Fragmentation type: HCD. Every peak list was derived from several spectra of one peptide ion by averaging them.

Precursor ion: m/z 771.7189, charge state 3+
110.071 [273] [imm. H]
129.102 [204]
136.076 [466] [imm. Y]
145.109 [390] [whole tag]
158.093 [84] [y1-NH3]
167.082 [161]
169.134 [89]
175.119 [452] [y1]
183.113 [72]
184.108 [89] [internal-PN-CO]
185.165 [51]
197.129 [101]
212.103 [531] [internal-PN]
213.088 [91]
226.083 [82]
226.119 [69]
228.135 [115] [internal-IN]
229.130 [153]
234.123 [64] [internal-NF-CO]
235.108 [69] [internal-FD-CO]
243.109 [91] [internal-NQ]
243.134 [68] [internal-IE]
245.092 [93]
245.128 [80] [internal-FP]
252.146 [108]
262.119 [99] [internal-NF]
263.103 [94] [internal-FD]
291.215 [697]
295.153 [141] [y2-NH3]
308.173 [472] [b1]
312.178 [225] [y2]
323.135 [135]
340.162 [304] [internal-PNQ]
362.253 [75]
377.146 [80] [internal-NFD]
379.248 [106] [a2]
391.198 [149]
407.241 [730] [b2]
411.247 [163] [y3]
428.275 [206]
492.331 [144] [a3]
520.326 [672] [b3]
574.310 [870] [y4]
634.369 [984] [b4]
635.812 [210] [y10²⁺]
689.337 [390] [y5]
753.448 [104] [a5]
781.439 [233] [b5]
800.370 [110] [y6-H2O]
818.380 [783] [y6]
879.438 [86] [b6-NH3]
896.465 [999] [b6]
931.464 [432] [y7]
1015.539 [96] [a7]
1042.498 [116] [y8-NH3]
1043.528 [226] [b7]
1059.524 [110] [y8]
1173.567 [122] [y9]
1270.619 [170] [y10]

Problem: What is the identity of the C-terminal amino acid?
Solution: The residue is arginine (R).

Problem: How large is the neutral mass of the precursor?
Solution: 2312.135 Da, i.e. (m/z − 1.00728) × 3.

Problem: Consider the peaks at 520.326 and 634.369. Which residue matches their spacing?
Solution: Gap of 114.043 observed, consistent with residue mass 114.043 for asparagine (N).

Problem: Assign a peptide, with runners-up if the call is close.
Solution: [iTRAQ4plex]-YVINFDFPNQIEDYVHR (99%)

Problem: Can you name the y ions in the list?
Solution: y1, y2, y3, y4, y5, y6, y7, y8, y9 and y10.

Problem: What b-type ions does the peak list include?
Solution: b1, b2, b3, b4, b5, b6 and b7.

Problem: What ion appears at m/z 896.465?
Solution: What appears at m/z 896.465 is b6, namely the first 6 residues (YVINFD), charge 1+.